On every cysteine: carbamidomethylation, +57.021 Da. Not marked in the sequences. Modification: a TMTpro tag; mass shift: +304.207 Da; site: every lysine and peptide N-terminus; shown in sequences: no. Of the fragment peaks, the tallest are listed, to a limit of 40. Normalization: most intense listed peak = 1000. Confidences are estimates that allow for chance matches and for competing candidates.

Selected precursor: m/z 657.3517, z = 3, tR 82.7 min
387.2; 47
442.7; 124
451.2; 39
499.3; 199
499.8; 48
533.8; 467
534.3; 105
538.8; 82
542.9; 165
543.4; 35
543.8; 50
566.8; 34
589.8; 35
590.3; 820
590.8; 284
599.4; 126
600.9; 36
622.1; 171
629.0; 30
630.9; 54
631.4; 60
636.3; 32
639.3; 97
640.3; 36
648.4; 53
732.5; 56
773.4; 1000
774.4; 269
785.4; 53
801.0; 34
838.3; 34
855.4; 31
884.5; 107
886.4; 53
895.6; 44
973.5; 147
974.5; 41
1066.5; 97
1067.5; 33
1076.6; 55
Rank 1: STYEVISLPDDLASR
Reliability: 90%
Calculated monoisotopic mass: 1969.0329 Da | Error: +0.2 ppm | Intensity explained: 71% | Cleavages seen: 5 of 14 | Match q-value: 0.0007 | Protein: dCTP deaminase, dUMP-forming (dcd, A0A291QCJ9) | Protein positions: 83-97 | Taxon: Streptomyces formicae | Cleavage: one end was not made by the enzyme | Residues whose order the peaks leave open: S1-E4, P9-R15
Peak annotations:
387.2; 47 <y7 2+>
442.7; 124 <b5 2+>
451.2; 39 <unassigned>
499.3; 199 <b6 2+>
499.8; 48 <unassigned>
533.8; 467 <b7-H2O 2+>
534.3; 105 <unassigned>
538.8; 82 <unassigned>
542.9; 165 <b7 2+>
543.4; 35 <unassigned>
543.8; 50 <unassigned>
566.8; 34 <unassigned>
589.8; 35 <unassigned>
590.3; 820 <b8-H2O 2+>
590.8; 284 <unassigned>
599.4; 126 <b8 2+>
600.9; 36 <unassigned>
622.1; 171 <unassigned>
629.0; 30 <unassigned>
630.9; 54 <unassigned>
631.4; 60 <unassigned>
636.3; 32 <unassigned>
639.3; 97 <unassigned>
640.3; 36 <unassigned>
648.4; 53 <unassigned>
732.5; 56 <unassigned>
773.4; 1000 <y7>
774.4; 269 <y7 M+1>
785.4; 53 <b4>
801.0; 34 <unassigned>
838.3; 34 <unassigned>
855.4; 31 <unassigned>
884.5; 107 <b5>
886.4; 53 <y8>
895.6; 44 <unassigned>
973.5; 147 <y9>
974.5; 41 <y9 M+1>
1066.5; 97 <b7-H2O>
1067.5; 33 <b7-H2O M+1>
1076.6; 55 <unassigned>

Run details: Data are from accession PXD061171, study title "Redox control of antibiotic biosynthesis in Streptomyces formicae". The sample originates from Streptomyces formicae. The sample: material: whole-cell biomass; medium: SFM agar; time: 5 days growth. Digestion of the proteins employed trypsin. Tandem mass spectra were obtained on Orbitrap Eclipse by means of CID fragmentation. Fragment m/z values are accurate only to about 0.5.